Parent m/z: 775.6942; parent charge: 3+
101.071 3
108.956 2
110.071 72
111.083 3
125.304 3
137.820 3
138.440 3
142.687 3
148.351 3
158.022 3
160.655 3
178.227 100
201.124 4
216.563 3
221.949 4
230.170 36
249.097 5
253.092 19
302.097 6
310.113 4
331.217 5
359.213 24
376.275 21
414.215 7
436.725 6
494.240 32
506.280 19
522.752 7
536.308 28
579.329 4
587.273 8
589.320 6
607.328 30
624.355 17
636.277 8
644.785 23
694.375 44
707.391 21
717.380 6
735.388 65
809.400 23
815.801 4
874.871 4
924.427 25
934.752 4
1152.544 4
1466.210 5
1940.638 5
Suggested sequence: [TMT6plex]-EFTQHN[Deamidated]GEDLDDGTC[Carbamidomethyl]K[TMT6plex] 0.99
Bond coverage: 14 of 15; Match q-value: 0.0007; Measured neutral mass: 2324.061 Da
Fragment assignments: imm. H (110.071) | b4 (735.388) | y4 (694.375) | tag ion (230.170) | b6²⁺ (494.240) | b3 (607.328) | y2 (536.308) | y6 (924.427) | b1 (359.213) | b9²⁺ (644.785) | y5 (809.400) | a4 (707.391) | y1 (376.275) | internal HN[Deamidated] (253.092) | b2 (506.280) | b9-NH3²⁺ (636.277) | b8²⁺ (587.273) | b7²⁺ (522.752) | b5²⁺ (436.725) | b3-H2O (589.320) | b4-H2O (717.380) | internal N[Deamidated]GE (302.097) | a1 (331.217) | y8 (1152.544) | a3 (579.329) | internal HN[Deamidated]G (310.113) | imm. Q (101.071)

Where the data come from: Species: Rattus norvegicus. Proteins were digested with trypsin. Fragment spectra were generated by HCD and measured on Q Exactive.